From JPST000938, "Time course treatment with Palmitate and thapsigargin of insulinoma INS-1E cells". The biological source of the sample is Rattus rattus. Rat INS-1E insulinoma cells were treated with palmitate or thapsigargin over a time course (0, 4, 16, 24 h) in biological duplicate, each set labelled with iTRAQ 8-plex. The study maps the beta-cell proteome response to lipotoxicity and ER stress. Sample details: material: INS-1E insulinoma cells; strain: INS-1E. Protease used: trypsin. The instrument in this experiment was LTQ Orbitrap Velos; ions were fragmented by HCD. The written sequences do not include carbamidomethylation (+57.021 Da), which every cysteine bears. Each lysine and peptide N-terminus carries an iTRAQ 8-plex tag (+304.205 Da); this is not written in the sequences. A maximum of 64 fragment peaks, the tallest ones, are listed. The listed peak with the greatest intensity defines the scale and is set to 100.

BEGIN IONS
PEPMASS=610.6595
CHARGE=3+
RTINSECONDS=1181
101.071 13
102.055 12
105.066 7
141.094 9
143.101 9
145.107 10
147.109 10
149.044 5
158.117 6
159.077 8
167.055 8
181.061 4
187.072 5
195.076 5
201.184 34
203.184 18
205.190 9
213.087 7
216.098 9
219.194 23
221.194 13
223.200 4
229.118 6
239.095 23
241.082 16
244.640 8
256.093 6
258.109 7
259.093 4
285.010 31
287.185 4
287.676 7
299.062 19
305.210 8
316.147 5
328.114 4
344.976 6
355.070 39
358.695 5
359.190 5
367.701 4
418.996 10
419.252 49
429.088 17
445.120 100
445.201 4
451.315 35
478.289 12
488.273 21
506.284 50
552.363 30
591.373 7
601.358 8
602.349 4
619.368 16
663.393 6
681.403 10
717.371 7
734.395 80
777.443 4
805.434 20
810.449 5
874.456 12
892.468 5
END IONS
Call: NSLDASQEETK (confidence 99%)
Formula: C62[13C]14H128N20[15N]2O29; Bond coverage: 10 of 10; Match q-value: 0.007; Measured neutral mass: 1828.957 Da; Order not fixed by the main ion series: none
Peaks accounted for: b4 (734.40), b2 (506.28), b1 (419.25), y1 (451.32), y2 (552.36), b2-H2O (488.27), b5 (805.43), b3 (619.37), Q immonium (101.07), E immonium (102.06), b6-H2O (874.46), a2 (478.29), y3 (681.40), b3-H2O (601.36), intact tag (305.21), a3 (591.37), b4-NH3 (717.37), y3-H2O (663.39), y4 (810.45), internal SLD (316.15), b6 (892.47), a5 (777.44), b3-NH3 (602.35)